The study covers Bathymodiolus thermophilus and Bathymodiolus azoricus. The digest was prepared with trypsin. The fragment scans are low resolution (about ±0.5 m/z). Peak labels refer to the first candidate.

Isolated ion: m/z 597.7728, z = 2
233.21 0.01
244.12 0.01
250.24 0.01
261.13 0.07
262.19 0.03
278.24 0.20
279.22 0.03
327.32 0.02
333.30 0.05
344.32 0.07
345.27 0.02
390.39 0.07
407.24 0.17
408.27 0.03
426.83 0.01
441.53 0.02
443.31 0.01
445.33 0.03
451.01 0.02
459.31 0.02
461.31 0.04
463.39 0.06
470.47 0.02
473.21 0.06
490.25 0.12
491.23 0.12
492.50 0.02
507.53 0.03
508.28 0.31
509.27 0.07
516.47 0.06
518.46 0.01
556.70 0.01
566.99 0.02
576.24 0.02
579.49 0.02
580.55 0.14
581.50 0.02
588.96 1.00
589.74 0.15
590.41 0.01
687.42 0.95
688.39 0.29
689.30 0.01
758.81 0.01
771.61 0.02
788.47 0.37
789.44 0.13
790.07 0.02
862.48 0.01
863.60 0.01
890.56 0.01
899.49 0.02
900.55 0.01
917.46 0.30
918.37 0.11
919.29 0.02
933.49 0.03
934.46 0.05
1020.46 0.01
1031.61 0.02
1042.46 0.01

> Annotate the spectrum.
b2-NH3 = 261.13, y2 = 262.19, b2 = 278.24, y3 = 333.30, y6++ = 344.32, b3 = 407.24, b3 iso1 = 408.27, y4 = 461.31, b4-H2O = 490.25, b4 = 508.28, b4 iso1 = 509.27, y9++ = 516.47, parent-H2O++ = 588.96, y6 = 687.42, y6 iso1 = 688.39, y7 = 788.47, y7 iso1 = 789.44, y8 = 917.46, y8 iso1 = 918.37, b8 = 933.49, y9 = 1031.61

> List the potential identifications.
YNETPEQASR (0.99)

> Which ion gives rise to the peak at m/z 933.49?
The signal at m/z 933.49 is annotated b8: the first 8 residues (YNETPEQA), charge 1+.